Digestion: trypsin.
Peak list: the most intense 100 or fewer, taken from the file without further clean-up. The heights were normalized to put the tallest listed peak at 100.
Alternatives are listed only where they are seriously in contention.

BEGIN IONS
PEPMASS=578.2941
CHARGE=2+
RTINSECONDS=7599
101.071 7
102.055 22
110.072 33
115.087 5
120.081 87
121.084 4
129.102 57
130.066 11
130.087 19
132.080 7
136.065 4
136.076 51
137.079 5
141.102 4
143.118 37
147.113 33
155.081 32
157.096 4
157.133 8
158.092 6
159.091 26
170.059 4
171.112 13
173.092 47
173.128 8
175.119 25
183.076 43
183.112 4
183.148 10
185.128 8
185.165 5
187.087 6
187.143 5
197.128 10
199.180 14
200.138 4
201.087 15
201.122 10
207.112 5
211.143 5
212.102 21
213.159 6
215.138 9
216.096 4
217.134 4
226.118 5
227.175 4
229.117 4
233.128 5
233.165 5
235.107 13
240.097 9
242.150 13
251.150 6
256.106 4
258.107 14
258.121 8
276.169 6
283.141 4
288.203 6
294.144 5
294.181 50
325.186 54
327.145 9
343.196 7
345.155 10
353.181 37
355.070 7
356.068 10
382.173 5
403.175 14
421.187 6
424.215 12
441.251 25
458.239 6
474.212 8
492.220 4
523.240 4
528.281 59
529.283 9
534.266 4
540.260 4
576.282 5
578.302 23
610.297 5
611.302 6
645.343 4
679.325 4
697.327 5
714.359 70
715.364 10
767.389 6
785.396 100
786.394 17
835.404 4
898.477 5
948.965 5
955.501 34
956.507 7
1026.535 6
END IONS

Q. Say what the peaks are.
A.
* 147.113 = y1 +K
* 294.181 = y2 +F
* 441.251 = y3 +F
* 528.281 = y4 +S
* 714.359 = y5 +W
* 785.396 = y6 +A
* 898.477 = y7 +L
* 955.501 = y8 +G
* 1026.535 = y9 +A
* 201.087 = b2 +EA
* 258.107 = b3 +G
* 129.102 = y1-H2O
* 130.087 = y1-NH3
* 276.169 = y2-H2O
* 767.389 = y6-H2O
* 183.076 = b2-H2O
* 240.097 = b3-H2O
* 353.181 = b4-H2O
* 424.215 = b5-H2O
* 610.297 = b6-H2O
* 697.327 = b7-H2O
* 102.055 = a1
* 173.092 = a2
* 143.118 = int. GL-CO
* 157.133 = int. LA-CO
* 171.112 = int. GL
* 185.128 = int. LA
* 207.112 = int. SF-CO
* 235.107 = int. SF
* 242.150 = int. AGL
* 258.121 = int. AW
* 327.145 = int. AWS-H2O
* 345.155 = int. AWS
* 382.173 = int. SFF
* 403.175 = int. WSF-H2O
* 421.187 = int. WSF
* 458.239 = int. LAWS
* 492.220 = int. AWSF
* 120.081 = immonium F
* 159.091 = immonium W
* 121.084 = immonium F isotope
* 529.283 = y4 isotope
* 715.364 = y5 isotope
* 786.394 = y6 isotope
* 956.507 = y8 isotope

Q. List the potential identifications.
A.
* EAGLAWSFFK (prob. 0.99)

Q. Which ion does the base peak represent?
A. The peak at m/z 785.396 comes from y6, that is, the last 6 residues (AWSFFK), charge 1+.

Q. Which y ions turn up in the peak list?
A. y1, y2, y3, y4, y5, y6, y7, y8 and y9.

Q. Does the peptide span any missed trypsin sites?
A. Missed sites: 0.